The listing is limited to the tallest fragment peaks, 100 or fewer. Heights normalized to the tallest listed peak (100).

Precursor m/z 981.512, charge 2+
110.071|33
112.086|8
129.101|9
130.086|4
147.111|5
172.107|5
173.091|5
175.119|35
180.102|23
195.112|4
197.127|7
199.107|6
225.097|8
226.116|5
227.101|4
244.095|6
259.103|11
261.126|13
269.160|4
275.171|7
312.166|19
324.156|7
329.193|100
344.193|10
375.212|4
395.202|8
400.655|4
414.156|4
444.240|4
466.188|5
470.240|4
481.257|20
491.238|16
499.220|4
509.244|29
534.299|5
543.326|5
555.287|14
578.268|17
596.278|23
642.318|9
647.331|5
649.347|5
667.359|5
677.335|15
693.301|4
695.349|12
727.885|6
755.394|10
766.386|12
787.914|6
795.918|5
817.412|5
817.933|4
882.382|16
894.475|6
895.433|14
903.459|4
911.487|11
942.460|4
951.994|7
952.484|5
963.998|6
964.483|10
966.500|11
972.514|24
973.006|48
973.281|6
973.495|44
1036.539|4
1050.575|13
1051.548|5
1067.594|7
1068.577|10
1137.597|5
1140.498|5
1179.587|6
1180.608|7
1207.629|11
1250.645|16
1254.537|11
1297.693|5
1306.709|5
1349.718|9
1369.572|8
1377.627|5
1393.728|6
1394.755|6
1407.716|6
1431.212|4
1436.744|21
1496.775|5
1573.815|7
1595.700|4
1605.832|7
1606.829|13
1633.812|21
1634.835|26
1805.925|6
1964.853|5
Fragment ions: 175.12 [y1], 329.19 [y3], 555.29 [y5], 642.32 [y6], 755.39 [y7], 1067.59 [y10], 534.30 [y10++], 795.92 [y15++], 259.10 [b4], 509.24 [b6], 596.28 [b7], 695.35 [b8], 766.39 [b9], 895.43 [b10], 1207.63 [b13], 1407.72 [b15], 1633.81 [b17], 817.41 [b17++], 312.17 [y3-NH3], 894.48 [y8-NH3], 1050.58 [y10-NH3], 1250.65 [y12-NH3], 1349.72 [y13-NH3], 1436.74 [y14-NH3], 1573.82 [y15-NH3], 491.24 [b6-H2O], 578.27 [b7-H2O], 677.34 [b8-H2O], 1605.83 [a17], 972.51 [precursor-H2O++], 973.01 [precursor-NH3++], 199.11 [PE-CO internal], 225.10 [HS internal], 227.10 [PE internal], 324.16 [PEP internal], 395.20 [GLHS internal], 110.07 [H immonium], 112.09 [R-NH3 immonium], 1606.83 [a17 isotope]
Best match: SGGGLHSVAEGVRLSPEPGR (prob. 0.99)
Molecular formula: C82H136N28O28
Calculated mass: 1961.0079 Da
Bonds covered: 12 of 19
Neutral mass: 1961.009 Da
Order not shown by the fragments: S1-G4, G11-R13, P16-E17, P18-G19

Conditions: Precursors were fragmented using HCD. No biological sample was used; the peptides were synthesised.